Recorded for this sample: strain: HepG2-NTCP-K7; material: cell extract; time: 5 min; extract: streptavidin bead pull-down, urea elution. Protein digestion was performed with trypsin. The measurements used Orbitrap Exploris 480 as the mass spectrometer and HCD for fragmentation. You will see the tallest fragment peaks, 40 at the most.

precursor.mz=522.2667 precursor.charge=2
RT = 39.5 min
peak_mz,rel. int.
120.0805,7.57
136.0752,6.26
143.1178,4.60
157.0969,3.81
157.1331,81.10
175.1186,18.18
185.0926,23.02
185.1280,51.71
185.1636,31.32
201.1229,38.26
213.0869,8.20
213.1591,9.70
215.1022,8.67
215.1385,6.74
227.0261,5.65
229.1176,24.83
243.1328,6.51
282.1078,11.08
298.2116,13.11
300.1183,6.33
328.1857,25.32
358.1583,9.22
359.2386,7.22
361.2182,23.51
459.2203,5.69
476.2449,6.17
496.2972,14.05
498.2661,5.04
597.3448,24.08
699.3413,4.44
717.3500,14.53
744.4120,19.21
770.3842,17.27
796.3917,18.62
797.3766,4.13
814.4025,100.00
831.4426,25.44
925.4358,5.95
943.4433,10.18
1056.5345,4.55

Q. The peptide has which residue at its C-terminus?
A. Arginine, R.

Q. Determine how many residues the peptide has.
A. It has 9 residues.

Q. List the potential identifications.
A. DPSFTHALR (very high, 99%)

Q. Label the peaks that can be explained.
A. 120.0805 is imm. F, 175.1186 is y(1), 185.0926 is a(2), 213.0869 is b(2), 282.1078 is b(3)-18, 300.1183 is b(3), 359.2386 is y(3), 496.2972 is y(4), 597.3448 is y(5), 744.4120 is y(6), 831.4426 is y(7)

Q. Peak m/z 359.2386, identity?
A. The peak at m/z 359.2386 belongs to y(3), i.e. the last 3 residues (ALR), charge 1+.

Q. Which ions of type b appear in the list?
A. b2 and b3.

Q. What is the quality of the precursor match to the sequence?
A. The deviation from the calculated m/z of 522.2671 is -0.7 ppm.

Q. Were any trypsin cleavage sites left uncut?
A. It has none.